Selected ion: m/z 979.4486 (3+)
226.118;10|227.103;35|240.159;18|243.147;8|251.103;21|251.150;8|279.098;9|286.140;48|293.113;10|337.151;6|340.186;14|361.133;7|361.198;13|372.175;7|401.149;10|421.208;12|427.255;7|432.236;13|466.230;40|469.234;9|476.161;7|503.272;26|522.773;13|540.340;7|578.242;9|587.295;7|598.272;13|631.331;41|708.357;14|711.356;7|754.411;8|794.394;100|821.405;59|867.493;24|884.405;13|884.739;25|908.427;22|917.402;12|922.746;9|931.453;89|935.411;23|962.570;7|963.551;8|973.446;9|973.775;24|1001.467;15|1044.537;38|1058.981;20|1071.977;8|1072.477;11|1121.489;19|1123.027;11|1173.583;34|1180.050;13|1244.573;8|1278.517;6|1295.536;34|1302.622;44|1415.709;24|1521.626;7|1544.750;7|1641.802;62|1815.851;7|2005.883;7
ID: GLDYENKDWC(pam)PELEELHYQAAWR
How sure: strong, 90%
Mods: propionamide on C10 | Formula: C132H186N34O41S | Precursor mass error: +0.1 ppm | Backbone bonds with an ion: 20 of 22 | Observed mass: 2935.324 Da | Order not shown by the fragments: G1-L2, W22-R23
Matched peaks: 361.198 y(2), 432.236 y(3), 503.272 y(4), 631.331 y(5), 794.394 y(6), 931.453 y(7), 466.230 y(7)++, 1044.537 y(8), 522.773 y(8)++, 1173.583 y(9), 587.295 y(9)++, 1302.622 y(10), 1415.709 y(11), 708.357 y(11)++, 1544.750 y(12), 1641.802 y(13), 821.405 y(13)++, 1815.851 y(14), 908.427 y(14)++, 1001.467 y(15)++, 1058.981 y(16)++, 1123.027 y(17)++, 1180.050 y(18)++, 1244.573 y(19)++, 884.405 y(20)+++, 922.746 y(21)+++, 286.140 b(3), 578.242 b(5), 935.411 b(8), 1121.489 b(9), 1295.536 b(10), 1521.626 b(12), 2005.883 b(16), 1071.977 b(17)++, 917.402 b(8)-H2O, 1278.517 b(10)-NH3, 973.446 precursor-H2O+++, 973.775 precursor-NH3+++, 227.103 int(PE), 243.147 int(NK), 251.103 int(DY-CO), 251.150 int(LH), 279.098 int(DY), 293.113 int(YE), 340.186 int(PEL), 361.133 int(WC(pam)), 372.175 int(ELE), 401.149 int(C(pam)PE), 476.161 int(DWC(pam)), 598.272 int(PELEE), 711.356 int(PELEEL), 884.739 y(20)+++ M+1, 1072.477 b(17)++ M+1

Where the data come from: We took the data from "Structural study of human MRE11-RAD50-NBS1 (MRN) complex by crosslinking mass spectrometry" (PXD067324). The sample is from Homo sapiens. Experimental condition: material: purified recombinant MRN complex with ATM and DNA; strain: Expi293F (expression host); treatment: BS3 crosslinking with 80 bp dsDNA, ATP and ATM; extract: in-gel trypsin digest. The sample was digested using trypsin. Spectrometer: Orbitrap Exploris 480. Fragments with a clear isotope pattern were recalculated as singly charged ions.